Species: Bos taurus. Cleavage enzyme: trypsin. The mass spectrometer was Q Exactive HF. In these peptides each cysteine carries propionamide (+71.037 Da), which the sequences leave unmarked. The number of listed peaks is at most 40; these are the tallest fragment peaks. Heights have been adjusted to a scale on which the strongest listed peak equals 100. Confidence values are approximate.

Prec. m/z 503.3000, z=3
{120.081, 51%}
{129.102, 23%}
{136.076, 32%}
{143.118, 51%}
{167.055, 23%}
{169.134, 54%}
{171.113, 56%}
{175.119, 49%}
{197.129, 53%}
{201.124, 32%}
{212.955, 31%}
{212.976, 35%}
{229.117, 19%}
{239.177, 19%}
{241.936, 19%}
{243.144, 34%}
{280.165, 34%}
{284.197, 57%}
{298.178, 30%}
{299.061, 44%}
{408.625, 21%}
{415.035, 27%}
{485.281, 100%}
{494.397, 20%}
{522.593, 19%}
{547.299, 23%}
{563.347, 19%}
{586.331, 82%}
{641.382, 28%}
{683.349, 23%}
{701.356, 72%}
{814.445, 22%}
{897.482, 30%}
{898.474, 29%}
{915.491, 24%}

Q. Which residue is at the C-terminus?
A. Arginine, i.e. R.

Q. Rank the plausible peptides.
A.
- VALLPVTLDTPVNR (99%)

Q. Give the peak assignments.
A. 485.281 (y4+) | 586.331 (y5+) | 701.356 (y6+) | 284.197 (b3+) | 171.113 (b2+) | 169.134 (int(PV-CO)) | 197.129 (int(PV)) | 143.118 (a2+) | 175.119 (y1+) | 280.165 (int(PVT-H2O)) | 243.144 (y4++) | 201.124 (int(VT)) | 897.482 (y8-H2O+) | 298.178 (int(PVT)) | 898.474 (y8-NH3+) | 915.491 (y8+) | 547.299 (y10-H2O++) | 683.349 (y6-H2O+) | 814.445 (y7+) | 229.117 (int(LD))

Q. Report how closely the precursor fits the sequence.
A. Using the theoretical m/z of 503.2996, one obtains an error of +0.8 ppm.

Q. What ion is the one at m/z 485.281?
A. The peak at m/z 485.281 is assigned to y4+, which represents the last 4 residues (PVNR), charge 1+.

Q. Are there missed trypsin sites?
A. No missed cleavages.

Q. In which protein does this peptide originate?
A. Dihydropteridine reductase (QDPR, Q3T0Z7), residues 176 to 189.